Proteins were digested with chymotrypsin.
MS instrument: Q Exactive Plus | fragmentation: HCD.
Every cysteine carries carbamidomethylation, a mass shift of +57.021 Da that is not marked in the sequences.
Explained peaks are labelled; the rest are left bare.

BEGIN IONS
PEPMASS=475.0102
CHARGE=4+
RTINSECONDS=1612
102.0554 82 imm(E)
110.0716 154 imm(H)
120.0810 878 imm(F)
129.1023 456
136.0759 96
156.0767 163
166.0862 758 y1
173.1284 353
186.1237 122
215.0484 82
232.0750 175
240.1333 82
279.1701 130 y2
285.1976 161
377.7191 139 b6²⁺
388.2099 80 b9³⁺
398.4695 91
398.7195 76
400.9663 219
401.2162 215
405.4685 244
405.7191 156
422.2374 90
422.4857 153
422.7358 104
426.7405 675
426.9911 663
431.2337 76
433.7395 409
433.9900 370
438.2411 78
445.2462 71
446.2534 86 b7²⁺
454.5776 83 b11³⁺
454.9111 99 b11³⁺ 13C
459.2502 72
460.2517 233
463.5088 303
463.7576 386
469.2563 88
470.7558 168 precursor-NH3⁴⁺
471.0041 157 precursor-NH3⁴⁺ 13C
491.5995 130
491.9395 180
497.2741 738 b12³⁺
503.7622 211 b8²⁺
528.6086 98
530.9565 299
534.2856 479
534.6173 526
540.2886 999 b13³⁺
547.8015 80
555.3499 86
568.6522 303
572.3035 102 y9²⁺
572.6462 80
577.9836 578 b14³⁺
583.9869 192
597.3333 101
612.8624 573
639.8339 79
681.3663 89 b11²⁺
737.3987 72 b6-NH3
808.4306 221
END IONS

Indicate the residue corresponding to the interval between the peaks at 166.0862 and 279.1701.
The peaks are 113.0839 apart, matching leucine or isoleucine (L/I) with residue mass 113.0841.

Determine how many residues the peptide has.
Residues: 15.

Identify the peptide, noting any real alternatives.
RRLQAEHDRQAKELF, probability 98%